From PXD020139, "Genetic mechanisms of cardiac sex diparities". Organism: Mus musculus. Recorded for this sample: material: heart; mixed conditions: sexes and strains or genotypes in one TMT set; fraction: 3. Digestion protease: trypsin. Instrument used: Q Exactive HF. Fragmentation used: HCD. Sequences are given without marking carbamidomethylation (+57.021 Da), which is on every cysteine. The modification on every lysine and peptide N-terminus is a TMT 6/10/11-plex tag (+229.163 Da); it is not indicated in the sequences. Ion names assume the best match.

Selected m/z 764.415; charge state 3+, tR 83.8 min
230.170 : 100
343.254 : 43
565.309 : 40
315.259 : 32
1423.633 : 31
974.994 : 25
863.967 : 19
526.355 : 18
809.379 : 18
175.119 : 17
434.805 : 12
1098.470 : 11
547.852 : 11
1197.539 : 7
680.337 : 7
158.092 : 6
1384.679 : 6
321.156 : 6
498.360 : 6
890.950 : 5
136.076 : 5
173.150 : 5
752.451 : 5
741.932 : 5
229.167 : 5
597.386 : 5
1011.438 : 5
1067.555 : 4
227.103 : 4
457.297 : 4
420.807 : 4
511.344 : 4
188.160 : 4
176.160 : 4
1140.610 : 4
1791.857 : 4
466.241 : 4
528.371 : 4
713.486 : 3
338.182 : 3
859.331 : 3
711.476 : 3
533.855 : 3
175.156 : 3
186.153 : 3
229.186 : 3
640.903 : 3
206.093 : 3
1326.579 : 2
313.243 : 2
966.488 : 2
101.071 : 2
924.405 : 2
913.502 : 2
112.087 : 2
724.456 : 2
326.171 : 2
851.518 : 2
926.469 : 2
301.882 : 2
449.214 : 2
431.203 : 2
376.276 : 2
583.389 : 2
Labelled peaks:
immonium Q	101.071
immonium R-NH3	112.087
immonium Y	136.076
y1-NH3	158.092
y1	175.119
internal PE	227.103
whole tag	230.170
a1	315.259
y2-NH3	321.156
internal PEV	326.171
y2	338.182
b1	343.254
b4 2+	434.805
y3-NH3	449.214
y3	466.241
b3	511.344
internal PAK	526.355
b6 2+	547.852
y4	565.309
b7 2+	597.386
b8 2+	640.903
y5	680.337
b10 2+	741.932
internal PAKPE	752.451
y6	809.379
internal PAKPEV	851.518
b12 2+	863.967
y13 2+	890.950
b13 2+	913.502
y7	924.405
y14 2+	926.469
y15-NH3 2+	966.488
y15 2+	974.994
y8	1011.438
y9	1098.470
y10	1197.539
y11	1326.579
y12	1423.633
Interpretation: LPAKPEVSSDEDVQYR
Match probability: 99%
PTMs: only the fixed ones
Elemental formula: C95[13C]8H165N23[15N]2O33
Intensity explained: 84%
Bond coverage: 15 of 15
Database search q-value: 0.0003
Protein: Trifunctional enzyme subunit alpha, mitochondrial (Hadha, Q8BMS1)
Protein positions: 661-676